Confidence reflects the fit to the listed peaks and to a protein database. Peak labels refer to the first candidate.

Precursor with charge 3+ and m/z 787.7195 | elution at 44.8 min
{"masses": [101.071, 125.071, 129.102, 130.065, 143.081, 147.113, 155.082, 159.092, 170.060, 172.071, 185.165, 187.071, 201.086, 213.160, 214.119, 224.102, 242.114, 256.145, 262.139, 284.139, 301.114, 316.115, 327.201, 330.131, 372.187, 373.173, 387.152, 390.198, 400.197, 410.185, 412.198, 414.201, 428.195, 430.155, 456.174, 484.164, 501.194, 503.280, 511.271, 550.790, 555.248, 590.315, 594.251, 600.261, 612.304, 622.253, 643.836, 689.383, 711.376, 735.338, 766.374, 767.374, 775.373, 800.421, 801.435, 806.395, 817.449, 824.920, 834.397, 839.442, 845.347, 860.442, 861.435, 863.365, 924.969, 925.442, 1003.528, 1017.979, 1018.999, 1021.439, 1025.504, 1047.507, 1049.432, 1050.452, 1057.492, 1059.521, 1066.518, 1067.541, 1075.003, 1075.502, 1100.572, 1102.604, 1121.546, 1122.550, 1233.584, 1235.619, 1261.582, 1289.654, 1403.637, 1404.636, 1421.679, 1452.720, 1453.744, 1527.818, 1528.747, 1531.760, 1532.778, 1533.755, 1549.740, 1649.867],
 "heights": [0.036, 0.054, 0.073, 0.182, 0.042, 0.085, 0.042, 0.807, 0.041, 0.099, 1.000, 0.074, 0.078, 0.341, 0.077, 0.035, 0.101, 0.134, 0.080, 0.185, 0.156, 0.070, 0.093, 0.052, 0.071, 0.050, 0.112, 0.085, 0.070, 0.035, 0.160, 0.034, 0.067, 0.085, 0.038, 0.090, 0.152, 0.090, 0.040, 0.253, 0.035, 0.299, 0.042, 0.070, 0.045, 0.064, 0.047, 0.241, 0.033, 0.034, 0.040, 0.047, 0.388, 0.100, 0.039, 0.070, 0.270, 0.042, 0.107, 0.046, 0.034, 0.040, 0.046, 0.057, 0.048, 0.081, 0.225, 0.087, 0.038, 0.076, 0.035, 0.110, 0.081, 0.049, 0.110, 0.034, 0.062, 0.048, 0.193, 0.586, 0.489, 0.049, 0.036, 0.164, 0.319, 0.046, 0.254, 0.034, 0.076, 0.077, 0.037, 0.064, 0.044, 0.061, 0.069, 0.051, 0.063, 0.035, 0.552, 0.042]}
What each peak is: nothing assigned
Sequence: none found

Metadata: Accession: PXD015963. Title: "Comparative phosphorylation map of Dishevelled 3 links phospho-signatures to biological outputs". The biological material was derived from Homo sapiens. Sample conditions: strain: HEK293T; material: cells, anti-FLAG immunoprecipitate (DVL3 gel band); genotype: FLAG-DVL3 overexpression; treatment: PKCδ co-expression; extract: TiO2 phosphopeptide enrichment. Proteins were subjected to digestion with trypsin. These are HCD spectra acquired on LTQ Orbitrap Elite.